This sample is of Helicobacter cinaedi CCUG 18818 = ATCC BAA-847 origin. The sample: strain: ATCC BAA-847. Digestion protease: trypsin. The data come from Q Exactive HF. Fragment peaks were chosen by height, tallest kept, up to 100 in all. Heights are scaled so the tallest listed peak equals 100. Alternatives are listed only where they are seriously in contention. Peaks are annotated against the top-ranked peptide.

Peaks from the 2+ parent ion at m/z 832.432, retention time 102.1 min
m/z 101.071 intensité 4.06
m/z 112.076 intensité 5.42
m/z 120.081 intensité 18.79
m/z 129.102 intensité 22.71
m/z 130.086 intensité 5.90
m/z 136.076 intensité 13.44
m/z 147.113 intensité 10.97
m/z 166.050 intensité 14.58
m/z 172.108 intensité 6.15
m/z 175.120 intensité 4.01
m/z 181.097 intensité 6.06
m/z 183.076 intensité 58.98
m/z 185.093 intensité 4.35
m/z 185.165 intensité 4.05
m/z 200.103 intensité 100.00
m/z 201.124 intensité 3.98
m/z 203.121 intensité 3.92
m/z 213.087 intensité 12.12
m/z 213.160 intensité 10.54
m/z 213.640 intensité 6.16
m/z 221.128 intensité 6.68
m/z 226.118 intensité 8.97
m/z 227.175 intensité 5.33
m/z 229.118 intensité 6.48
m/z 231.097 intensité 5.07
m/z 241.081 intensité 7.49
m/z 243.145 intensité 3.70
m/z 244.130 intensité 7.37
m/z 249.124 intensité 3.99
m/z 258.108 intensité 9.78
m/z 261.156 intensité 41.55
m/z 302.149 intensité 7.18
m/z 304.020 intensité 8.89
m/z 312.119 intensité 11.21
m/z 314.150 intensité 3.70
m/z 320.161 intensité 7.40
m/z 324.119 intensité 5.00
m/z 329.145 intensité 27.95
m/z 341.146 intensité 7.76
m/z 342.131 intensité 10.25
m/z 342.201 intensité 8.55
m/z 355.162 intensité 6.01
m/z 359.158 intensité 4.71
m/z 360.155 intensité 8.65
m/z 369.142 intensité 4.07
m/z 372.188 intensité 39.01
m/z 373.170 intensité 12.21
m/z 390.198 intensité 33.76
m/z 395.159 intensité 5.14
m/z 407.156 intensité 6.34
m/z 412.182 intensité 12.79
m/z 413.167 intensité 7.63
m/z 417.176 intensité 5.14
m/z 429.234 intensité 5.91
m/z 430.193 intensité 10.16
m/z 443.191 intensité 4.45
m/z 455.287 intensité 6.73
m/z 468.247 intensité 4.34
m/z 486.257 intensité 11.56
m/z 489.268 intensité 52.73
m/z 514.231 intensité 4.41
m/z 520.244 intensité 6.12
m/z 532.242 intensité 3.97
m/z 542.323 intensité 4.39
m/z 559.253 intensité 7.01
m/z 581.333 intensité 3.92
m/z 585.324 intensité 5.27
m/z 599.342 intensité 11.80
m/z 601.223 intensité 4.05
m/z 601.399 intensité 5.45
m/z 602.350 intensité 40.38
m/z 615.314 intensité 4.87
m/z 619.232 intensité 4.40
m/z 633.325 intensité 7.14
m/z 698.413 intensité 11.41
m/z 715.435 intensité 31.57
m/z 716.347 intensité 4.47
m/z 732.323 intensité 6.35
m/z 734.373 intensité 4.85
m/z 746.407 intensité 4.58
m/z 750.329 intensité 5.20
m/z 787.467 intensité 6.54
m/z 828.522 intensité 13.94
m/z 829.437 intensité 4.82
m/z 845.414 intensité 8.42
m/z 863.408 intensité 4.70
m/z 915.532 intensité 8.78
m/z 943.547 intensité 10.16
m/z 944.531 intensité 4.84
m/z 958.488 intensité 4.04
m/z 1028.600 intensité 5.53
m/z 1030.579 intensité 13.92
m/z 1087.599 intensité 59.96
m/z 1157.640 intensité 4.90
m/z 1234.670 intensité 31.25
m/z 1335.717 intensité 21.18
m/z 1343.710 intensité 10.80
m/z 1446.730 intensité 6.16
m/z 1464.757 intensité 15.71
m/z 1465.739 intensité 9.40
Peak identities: imm Q at 101.071, imm F at 120.081, y1-H2O+ at 129.102, y1-NH3+ at 130.086, y1+ at 147.113, a2+ at 172.108, b2-NH3+ at 183.076, int. LV-CO at 185.165, b2+ at 200.103, int. DI-CO at 201.124, int. ET-H2O at 213.087, int. LV at 213.160, int. TF-CO at 221.128, int. IL at 227.175, int. DI at 229.118, int. ET at 231.097, y2-H2O+ at 243.145, y2-NH3+ at 244.130, int. TF at 249.124, int. QE at 258.108, y2+ at 261.156, b3-NH3+ at 312.119, b3+ at 329.145, int. QET-H2O at 341.146, int. DIL at 342.201, int. QET at 359.158, y3-H2O+ at 372.188, y3-NH3+ at 373.170, y3+ at 390.198, int. FGSD at 407.156, b4-H2O+ at 412.182, b4-NH3+ at 413.167, int. SDIL at 429.234, b4+ at 430.193, int. DILL at 455.287, y4+ at 489.268, b5-H2O+ at 559.253, y5-NH3+ at 585.324, y5+ at 602.350, y6-NH3+ at 698.413, y6+ at 715.435, y7+ at 828.522, y8+ at 943.547, y9+ at 1030.579, y10+ at 1087.599, y11+ at 1234.670, y12+ at 1335.717, y13+ at 1464.757
Hits:
* AQETFGSDILLVENK (prob. 0.99)
Mods: none
Formula: C73H118N18O26
Bonds covered: 13 of 14
Protein match: Flagellar biosynthesis protein FlhF (flhF, A0AAI8QG44)
Protein positions: 20-34
Precursor neutral mass: 1662.849 Da
Order taken from the database: A1-Q2